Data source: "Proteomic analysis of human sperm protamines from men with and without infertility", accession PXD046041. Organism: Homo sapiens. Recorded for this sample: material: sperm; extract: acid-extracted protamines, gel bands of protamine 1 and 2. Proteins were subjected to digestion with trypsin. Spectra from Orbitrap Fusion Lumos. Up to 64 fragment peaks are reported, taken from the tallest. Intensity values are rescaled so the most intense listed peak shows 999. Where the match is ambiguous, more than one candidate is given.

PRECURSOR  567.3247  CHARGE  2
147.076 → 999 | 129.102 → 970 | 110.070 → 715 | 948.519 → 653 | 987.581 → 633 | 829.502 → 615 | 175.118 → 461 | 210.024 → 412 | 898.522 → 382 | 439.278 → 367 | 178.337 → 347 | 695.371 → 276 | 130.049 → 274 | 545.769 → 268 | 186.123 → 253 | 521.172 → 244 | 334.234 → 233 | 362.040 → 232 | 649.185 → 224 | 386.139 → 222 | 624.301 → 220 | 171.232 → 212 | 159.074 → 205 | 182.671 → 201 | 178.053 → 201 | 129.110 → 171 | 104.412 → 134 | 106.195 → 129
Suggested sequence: GKPRPPPVSAQ
Reliability: 70%
Other contenders: other (30%)
Neutral mass: 1132.635 Da
Peak labels: y1 +Q = 147.076, y7 = 695.371, y9 +PR = 948.519, b2 +GK = 186.123, b4 +PR = 439.278, b8 = 829.502, b10 +SA = 987.581, y1-NH3 = 130.049, b9-H2O = 898.522